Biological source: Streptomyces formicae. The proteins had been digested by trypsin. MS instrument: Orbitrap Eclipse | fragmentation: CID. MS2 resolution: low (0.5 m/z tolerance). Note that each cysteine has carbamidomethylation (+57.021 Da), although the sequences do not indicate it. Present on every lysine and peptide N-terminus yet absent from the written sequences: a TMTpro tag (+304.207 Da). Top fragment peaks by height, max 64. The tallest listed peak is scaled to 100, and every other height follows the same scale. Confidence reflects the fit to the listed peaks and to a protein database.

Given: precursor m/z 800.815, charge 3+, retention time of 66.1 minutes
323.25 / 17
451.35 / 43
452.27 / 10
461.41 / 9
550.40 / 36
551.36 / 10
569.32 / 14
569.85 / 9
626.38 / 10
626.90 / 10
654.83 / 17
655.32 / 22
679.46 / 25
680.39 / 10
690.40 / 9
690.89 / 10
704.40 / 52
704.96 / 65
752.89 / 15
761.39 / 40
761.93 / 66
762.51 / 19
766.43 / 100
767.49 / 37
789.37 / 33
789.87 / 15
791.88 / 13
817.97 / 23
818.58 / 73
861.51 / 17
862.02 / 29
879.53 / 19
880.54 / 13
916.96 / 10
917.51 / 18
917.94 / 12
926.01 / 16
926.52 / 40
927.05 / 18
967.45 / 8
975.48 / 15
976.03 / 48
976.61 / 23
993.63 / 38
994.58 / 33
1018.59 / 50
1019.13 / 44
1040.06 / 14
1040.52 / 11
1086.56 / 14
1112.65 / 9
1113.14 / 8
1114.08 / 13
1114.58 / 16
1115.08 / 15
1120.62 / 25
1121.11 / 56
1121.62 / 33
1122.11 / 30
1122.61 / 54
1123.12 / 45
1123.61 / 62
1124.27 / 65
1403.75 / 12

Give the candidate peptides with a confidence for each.
#1 KLASENGVNLSEVK - 99%

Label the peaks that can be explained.
451.35 y1, 452.27 y1 13C, 461.41 b3^2+, 550.40 y2, 551.36 y2 13C, 569.32 b5^2+, 626.38 b6^2+, 655.32 b7^2+, 679.46 y3, 680.39 y3 13C, 704.40 b8^2+, 761.93 b9^2+, 766.43 y4, 767.49 y4 13C, 817.97 b10^2+, 861.51 b11^2+ or y5-18, 879.53 y5, 880.54 y5 13C, 917.51 b12-17^2+ or b12-18^2+, 926.52 b12^2+, 976.03 b13^2+, 976.61 y6-17, 993.63 y6, 1120.62 b5-17

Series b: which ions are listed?
b3, b5, b6, b7, b8, b9, b10, b12 and b13.